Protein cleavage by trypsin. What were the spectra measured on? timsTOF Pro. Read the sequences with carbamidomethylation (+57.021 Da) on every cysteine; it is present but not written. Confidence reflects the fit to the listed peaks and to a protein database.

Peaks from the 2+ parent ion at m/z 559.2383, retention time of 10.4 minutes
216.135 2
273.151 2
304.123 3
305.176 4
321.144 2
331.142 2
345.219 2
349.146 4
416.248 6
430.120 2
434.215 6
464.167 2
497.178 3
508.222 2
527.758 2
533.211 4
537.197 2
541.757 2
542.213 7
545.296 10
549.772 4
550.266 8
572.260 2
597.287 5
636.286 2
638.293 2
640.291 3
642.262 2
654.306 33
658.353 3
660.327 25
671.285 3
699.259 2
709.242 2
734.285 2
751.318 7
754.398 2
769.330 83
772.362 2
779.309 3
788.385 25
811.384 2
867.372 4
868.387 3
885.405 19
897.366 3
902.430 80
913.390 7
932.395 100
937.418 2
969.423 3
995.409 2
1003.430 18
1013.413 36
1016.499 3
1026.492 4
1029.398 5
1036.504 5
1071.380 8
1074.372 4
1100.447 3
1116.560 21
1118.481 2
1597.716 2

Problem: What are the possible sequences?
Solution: NAYDGYEASK
Conf.: high

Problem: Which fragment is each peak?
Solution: 216.135 = y2-H2O+ | 305.176 = y3+ | 331.142 = b3-H2O+ | 349.146 = b3+ | 597.287 = y5+ | 654.306 = y6+ | 751.318 = y7-H2O+ | 769.330 = y7+ | 932.395 = y8+ | 1003.430 = y9+